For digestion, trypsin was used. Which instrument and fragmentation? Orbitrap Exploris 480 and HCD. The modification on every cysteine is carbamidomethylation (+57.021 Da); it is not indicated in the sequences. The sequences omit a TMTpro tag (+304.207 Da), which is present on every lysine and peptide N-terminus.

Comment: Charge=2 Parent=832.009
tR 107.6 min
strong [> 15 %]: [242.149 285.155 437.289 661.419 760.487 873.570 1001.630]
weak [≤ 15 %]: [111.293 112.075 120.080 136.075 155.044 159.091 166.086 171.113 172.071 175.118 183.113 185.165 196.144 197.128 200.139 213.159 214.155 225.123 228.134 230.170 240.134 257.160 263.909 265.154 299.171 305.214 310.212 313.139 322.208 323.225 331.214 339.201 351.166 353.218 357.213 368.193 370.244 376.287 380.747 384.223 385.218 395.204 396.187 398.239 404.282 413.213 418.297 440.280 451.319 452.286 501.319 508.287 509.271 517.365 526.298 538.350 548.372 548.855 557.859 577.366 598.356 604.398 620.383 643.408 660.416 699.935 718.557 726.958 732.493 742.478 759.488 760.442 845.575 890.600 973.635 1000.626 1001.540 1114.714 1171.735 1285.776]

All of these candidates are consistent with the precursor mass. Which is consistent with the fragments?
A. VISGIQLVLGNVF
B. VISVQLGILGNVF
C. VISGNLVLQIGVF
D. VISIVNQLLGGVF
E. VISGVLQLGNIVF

Candidate E: VISGVLQLGNIVF. Looking at matched b and y ions, we get 7 for A, 7 for B, 6 for C, 6 for D and 12 for E.

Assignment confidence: almost certain, 99%
Matched peaks:
166.086 → y1
265.154 → y2
404.282 → b1
517.365 → b2
604.398 → b3
661.419 → b4
760.487 → b5
873.570 → b6
1001.630 → b7
1114.714 → b8
1171.735 → b9
1285.776 → b10
643.408 → b4-H2O
742.478 → b5-H2O
376.287 → a1
732.493 → a5
845.575 → a6
973.635 → a7
171.113 → internal LG
172.071 → internal GN
185.165 → internal VL-CO
200.139 → internal NI-CO
213.159 → internal VL
214.155 → internal LQ-CO
228.134 → internal NI
242.149 → internal LQ
285.155 → internal LGN
299.171 → internal QLG
357.213 → internal ISGV
384.223 → internal GNIV
398.239 → internal GVLQ
413.213 → internal QLGN
120.080 → F immonium
305.214 → intact tag